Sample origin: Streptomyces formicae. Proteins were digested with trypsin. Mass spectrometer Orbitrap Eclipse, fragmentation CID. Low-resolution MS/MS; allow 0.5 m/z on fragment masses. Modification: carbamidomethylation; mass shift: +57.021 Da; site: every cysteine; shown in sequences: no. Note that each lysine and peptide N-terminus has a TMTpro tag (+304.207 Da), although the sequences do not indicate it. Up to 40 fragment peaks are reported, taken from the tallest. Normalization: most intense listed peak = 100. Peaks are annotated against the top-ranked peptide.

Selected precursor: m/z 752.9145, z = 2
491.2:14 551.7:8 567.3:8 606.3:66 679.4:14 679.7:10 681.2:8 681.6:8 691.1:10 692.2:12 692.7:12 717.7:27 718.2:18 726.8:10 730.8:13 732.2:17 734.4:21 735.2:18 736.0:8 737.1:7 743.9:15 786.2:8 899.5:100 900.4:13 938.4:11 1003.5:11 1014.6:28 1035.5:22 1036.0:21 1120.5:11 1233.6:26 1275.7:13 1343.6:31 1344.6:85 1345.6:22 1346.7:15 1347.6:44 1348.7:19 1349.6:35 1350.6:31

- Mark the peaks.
  491.2 b1, 567.3 y5-18, 606.3 b2, 734.4 b4, 743.9 precursor-18^2, 899.5 y8, 900.4 y8 13C, 1003.5 b6-18, 1014.6 y9, 1120.5 b7, 1233.6 b8

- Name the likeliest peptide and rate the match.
  WDGAWTVIPR (0.99)